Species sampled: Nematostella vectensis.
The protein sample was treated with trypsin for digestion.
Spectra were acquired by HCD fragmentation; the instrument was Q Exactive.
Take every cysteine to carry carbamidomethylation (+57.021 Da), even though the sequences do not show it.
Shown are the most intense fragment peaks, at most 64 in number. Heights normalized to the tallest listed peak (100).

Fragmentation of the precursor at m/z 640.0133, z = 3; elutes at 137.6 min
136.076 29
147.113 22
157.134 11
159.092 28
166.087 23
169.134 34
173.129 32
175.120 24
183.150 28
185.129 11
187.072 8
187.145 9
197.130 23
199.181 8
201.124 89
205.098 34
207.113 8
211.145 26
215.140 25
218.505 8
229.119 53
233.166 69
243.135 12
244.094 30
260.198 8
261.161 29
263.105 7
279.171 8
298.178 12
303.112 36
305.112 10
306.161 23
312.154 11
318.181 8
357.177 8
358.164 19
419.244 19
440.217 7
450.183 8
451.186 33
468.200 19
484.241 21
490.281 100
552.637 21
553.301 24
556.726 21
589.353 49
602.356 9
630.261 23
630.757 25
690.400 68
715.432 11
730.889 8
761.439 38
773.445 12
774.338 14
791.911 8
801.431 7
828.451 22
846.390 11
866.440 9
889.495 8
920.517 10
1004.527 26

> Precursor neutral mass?
With 1.00728 as the proton mass, (m/z − 1.00728) × 3 = 1917.018 Da.

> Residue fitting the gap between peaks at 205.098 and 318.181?
The two peaks differ by 113.083; this matches leucine or isoleucine (L/I), residue mass 113.084.

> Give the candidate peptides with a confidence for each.
FGLPLSGELDQATVALMR
ID confidence: confident, 99%

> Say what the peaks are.
mz,ion
175.120,y1
205.098,b2
298.178,PLS internal
306.161,y2
318.181,b3
357.177,LDQ internal
358.164,ELD internal
419.244,y3
484.241,PLSGE internal
490.281,y4
589.353,y5
690.400,y6
761.439,y7
791.911,y15-H2O 2+
889.495,y8
1004.527,y9

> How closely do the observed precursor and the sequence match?
Theoretical m/z 640.0083; mass error +7.9 ppm.

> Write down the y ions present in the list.
y1, y2, y3, y4, y5, y6, y7, y8 and y9.